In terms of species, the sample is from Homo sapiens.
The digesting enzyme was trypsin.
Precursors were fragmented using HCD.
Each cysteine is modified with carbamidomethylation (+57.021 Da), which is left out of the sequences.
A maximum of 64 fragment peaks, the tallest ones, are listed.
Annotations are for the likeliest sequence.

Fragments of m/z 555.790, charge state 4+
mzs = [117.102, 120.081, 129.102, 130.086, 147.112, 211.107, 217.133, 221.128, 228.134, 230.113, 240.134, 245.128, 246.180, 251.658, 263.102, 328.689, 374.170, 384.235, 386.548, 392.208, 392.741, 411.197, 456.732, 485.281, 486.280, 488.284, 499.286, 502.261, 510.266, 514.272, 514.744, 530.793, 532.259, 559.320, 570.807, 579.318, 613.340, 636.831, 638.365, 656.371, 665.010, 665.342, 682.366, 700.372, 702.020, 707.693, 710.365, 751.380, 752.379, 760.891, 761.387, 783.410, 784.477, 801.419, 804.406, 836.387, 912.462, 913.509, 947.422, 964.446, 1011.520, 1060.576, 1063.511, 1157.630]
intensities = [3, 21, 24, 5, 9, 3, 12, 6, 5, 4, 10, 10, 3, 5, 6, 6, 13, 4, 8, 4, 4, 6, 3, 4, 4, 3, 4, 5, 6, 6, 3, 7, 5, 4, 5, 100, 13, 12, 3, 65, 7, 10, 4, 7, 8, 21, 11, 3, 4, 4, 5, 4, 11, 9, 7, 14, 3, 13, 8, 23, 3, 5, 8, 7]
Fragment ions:
y1 +K	147.112
y2 +V	246.180
y4 +NQ	488.284
y5 +A	559.320
y6 +P	656.371
y6++	328.689
y8 +EK	913.509
y9 +F	1060.576
y9++	530.793
y10 +P	1157.630
y10++	579.318
y10+++	386.548
y11++ +D	636.831
y12++ +F	710.365
y13++ +T	760.891
y14++ +S	804.406
y17+++ +RTQ	665.010
y18+++ +Q	707.693
b2 +VQ	228.134
b3 +R	384.235
b4 +T	485.281
b5 +Q	613.340
b6 +S	700.372
b7 +T	801.419
b9 +FD	1063.511
b9++	532.259
y1-H2O	129.102
y1-NH3	130.086
y10-NH3++	570.807
y13-NH3++	752.379
b2-NH3	211.107
b6-H2O	682.366
b7-H2O	783.410
b7-H2O++	392.208
int. PF-CO	217.133
int. TQ	230.113
int. PF	245.128
int. FD	263.102
int. PFE	374.170
int. PANQ	411.197
int. PFEK	502.261
int. PANQV	510.266
int. QRTQ	514.272
immonium F	120.081
y17+++ isotope	665.342
y13++ isotope	761.387
Sequence: VQRTQSTFDPFEKPANQVK
Reliability: 99%
Modifications: none | Molecular formula: C98H154N28O31 | Calculated monoisotopic mass: 2219.1335 Da | Matched intensity: 81% | Backbone bonds with an ion: 16 of 18